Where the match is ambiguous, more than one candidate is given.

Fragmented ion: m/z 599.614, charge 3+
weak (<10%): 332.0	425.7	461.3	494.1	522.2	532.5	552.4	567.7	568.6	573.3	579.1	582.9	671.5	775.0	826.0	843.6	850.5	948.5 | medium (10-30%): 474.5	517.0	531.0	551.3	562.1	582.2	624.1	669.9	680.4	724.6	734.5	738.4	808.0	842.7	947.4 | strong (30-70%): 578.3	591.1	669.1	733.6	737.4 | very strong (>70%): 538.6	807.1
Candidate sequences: {"LAM(ox)EGDKGELGEGSIM(ox)K": "90%"}
Chemical formula: C73H125N19O29S2
Calculated monoisotopic mass: 1795.8332 Da
Cleavages seen: 11 of 16
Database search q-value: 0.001
Neutral mass: 1795.820 Da
Stretches of unproven order: G5-D6, K7-E9, S14-M16
Identified fragments:
y15+++	538.6
y15++	807.1
y14++	733.6
y7	737.4
y13++	669.1
y5	551.3
b10++	531.0
y16+++	562.1
y16++	842.7
b9	947.4
b9++	474.5
b12++	624.1
y6	680.4
y7 iso1	738.4
b9 iso1	948.5
y8	850.5
y8++	425.7
y4	494.1
y5 iso1	552.4
y11++	582.9
b4	461.3
b16++	826.0

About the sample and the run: Conditions of this sample: organism: groundwater microbial community; material: filtered groundwater biomass; setting: high-CO2 cold-water geyser groundwater; extract: SDS protein extract, in-gel tryptic digest. Protein digestion was performed with trypsin. Precursors were fragmented using CID; instrument: LTQ Orbitrap Elite. Fragment masses are of low resolution, good to about 0.5 m/z.